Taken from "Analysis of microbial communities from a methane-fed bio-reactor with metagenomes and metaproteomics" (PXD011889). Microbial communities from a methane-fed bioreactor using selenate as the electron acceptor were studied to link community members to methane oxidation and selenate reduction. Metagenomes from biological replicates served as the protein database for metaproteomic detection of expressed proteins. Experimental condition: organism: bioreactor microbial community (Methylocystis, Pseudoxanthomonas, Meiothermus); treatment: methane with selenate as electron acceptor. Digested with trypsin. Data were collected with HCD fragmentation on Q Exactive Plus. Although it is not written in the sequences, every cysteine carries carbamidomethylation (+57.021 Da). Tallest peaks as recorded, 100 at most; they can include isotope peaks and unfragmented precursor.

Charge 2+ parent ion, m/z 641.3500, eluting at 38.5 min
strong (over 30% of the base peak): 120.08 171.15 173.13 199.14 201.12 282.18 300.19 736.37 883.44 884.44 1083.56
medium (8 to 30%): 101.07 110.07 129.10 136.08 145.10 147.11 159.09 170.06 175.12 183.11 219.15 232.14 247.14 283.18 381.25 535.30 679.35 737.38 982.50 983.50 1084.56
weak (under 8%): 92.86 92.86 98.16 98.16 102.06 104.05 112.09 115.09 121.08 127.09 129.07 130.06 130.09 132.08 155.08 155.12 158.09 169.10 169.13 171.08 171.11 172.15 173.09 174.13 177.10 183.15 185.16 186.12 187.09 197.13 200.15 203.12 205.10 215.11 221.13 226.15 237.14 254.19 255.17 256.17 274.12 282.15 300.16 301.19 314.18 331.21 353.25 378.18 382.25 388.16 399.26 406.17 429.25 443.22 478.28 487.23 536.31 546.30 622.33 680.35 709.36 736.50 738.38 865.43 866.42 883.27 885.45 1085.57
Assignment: VVTVFGGSGFVGR
Probability: 99%
Molecular formula: C59H92N16O16
Calculated mass: 1280.6877 Da
Error: -1.8 ppm
Explained intensity: 77%
Order not fixed by the main ion series: none
Peak identities: 175.12 y1+ +R, 232.14 y2+ +G, 331.21 y3+ +V, 478.28 y4+ +F, 535.30 y5+ +G, 622.33 y6+ +S, 679.35 y7+ +G, 736.37 y8+ +G, 883.44 y9+ +F, 982.50 y10+ +V, 1083.56 y11+ +T, 199.14 b2+ +VV, 300.19 b3+ +T, 399.26 b4+ +V, 158.09 y1-NH3+, 215.11 y2-NH3+, 314.18 y3-NH3+, 865.43 y9-H2O+, 282.18 b3-H2O+, 381.25 b4-H2O+, 171.15 a2+, 173.13 int. VT-CO, 177.10 int. FG-CO, 183.11 int. VT-H2O, 201.12 int. VT, 205.10 int. FG, 219.15 int. VF-CO, 247.14 int. VF, 112.09 immonium R-NH3, 120.08 immonium F, 121.08 immonium F isotope, 172.15 a2+ isotope, 174.13 int. VT-CO isotope, 200.15 b2+ isotope, 283.18 b3-H2O+ isotope, 301.19 b3+ isotope, 382.25 b4-H2O+ isotope, 536.31 y5+ isotope, 680.35 y7+ isotope, 737.38 y8+ isotope, 738.38 y8+ 2nd isotope, 884.44 y9+ isotope, 885.45 y9+ 2nd isotope, 983.50 y10+ isotope, 1084.56 y11+ isotope, 1085.57 y11+ 2nd isotope